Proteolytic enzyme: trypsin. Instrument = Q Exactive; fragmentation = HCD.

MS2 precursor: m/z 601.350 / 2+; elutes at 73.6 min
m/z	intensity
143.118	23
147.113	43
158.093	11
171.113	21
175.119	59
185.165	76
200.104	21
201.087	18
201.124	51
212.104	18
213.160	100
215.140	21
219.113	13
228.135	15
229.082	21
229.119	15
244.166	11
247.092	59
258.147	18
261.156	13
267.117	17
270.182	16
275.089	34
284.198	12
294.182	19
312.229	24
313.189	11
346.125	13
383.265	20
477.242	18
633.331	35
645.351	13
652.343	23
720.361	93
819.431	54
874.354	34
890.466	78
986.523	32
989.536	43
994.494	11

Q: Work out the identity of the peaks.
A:
y1	175.119
y5	477.242
y7	633.331
y8	720.361
y9	819.431
y10	890.466
y11	989.536
b2	213.160
b3	312.229
b4	383.265
y1-NH3	158.093
a2	185.165
internal VA-CO	143.118
internal VA	171.113
internal AVS	258.147
internal VAV	270.182
internal LVA	284.198

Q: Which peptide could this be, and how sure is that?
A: VLVAVSGVGSGTR
Confidence in the match: 99%
Other possibilities: n/a

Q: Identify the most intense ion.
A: That's b2 at m/z 213.160, in other words the first 2 residues (VL), charge 1+.

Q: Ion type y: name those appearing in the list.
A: y1, y5, y7, y8, y9, y10 and y11.

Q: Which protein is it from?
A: Family with sequence similarity 185, member A (Fam185a, A0A8I6A565), residues 87 to 99; the same sequence is also encoded elsewhere (other genes: 1).

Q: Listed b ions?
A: b2, b3 and b4.